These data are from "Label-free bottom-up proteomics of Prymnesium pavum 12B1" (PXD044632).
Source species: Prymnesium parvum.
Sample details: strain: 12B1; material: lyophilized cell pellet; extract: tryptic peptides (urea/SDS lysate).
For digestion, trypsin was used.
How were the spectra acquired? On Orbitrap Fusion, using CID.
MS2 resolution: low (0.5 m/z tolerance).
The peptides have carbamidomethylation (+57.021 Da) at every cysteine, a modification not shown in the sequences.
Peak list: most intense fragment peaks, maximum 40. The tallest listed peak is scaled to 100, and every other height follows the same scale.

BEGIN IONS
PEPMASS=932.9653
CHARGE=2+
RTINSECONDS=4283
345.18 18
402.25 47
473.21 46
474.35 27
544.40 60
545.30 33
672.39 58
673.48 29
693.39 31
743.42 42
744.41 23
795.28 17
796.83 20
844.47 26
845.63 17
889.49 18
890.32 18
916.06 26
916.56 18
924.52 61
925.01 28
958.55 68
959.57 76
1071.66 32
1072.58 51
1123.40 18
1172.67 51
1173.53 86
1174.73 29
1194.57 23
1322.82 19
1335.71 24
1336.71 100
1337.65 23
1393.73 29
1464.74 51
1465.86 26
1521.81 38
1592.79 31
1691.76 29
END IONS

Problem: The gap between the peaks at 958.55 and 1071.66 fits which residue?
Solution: The residue mass of leucine or isoleucine (L/I) is 113.08, which matches the gap of 113.11.

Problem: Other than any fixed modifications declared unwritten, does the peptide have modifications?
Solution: Negative.

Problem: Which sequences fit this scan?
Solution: CLAGGAYTLNTAQAAQVR
Conf.: secure, 99%
Close rivals: n/a

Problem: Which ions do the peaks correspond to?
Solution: 345.18 b3, 402.25 y3 or b4, 473.21 y4, 544.40 y5, 672.39 y6, 673.48 y6 13C, 693.39 b7, 743.42 y7, 744.41 y7 13C, 796.83 y16^2+, 844.47 y8, 845.63 y8 13C, 889.49 b9-18, 958.55 y9, 1071.66 y10, 1172.67 y11, 1335.71 y12

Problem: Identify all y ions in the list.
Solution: y4, y5, y6, y7, y8, y9, y10, y11, y12 and y16.

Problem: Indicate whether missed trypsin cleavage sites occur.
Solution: No, none.

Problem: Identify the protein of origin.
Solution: 60S ribosomal protein L37a (AB1Y20_016859, A0AB34ICC6), residues 164 to 181.

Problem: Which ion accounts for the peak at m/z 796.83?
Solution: For m/z 796.83, the assignment is y16^2+: the last 16 residues (AGGAYTLNTAQAAQVR), charge 2+.